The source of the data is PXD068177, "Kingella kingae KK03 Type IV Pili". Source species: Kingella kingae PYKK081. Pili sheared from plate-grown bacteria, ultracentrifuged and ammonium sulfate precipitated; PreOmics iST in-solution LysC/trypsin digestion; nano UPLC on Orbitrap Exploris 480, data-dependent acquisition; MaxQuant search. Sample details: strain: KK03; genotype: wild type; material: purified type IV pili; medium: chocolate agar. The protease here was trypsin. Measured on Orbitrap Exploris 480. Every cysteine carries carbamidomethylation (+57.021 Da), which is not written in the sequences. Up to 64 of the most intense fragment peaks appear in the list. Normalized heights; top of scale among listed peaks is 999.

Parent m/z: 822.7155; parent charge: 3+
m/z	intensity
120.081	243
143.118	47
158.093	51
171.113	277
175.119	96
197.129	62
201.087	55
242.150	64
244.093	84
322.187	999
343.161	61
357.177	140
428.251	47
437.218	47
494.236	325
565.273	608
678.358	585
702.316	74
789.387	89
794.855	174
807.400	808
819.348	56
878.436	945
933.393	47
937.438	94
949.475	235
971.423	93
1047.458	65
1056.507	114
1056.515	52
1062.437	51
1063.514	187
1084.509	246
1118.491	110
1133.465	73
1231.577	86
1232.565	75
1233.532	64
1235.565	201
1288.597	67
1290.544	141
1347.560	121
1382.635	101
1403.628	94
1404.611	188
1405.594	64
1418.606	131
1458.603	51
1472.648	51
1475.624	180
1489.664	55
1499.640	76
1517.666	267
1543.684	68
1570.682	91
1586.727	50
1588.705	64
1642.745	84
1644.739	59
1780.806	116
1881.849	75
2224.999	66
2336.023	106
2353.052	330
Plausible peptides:
1. IGADVETHGGFFGDNAAELAGDFR (0.99)
PTMs: none | Share of listed intensity explained: 80% | Backbone bonds with an ion: 21 of 23 | Taxon: Kingella kingae
Peak identities:
120.081,Imm-F
143.118,a2
158.093,y1-NH3
171.113,b2
175.119,y1
201.087,int AE
242.150,b3
244.093,int GAD
322.187,y2
343.161,int GADV
357.177,b4
437.218,y3
494.236,y4
565.273,y5
678.358,y6
702.316,b14^2+
789.387,y7-H2O
794.855,b16^2+
807.400,y7
878.436,y8
937.438,b10
949.475,y9
1056.515,a11
1063.514,y10
1084.509,b11
1231.577,b12
1235.565,y12
1288.597,b13
1382.635,y13
1403.628,b14
1489.664,a15
1517.666,b15
1570.682,b16-H2O
1586.727,y15
1588.705,b16
1780.806,y17
1881.849,y18
2224.999,y21
2336.023,y23-NH3
2353.052,y23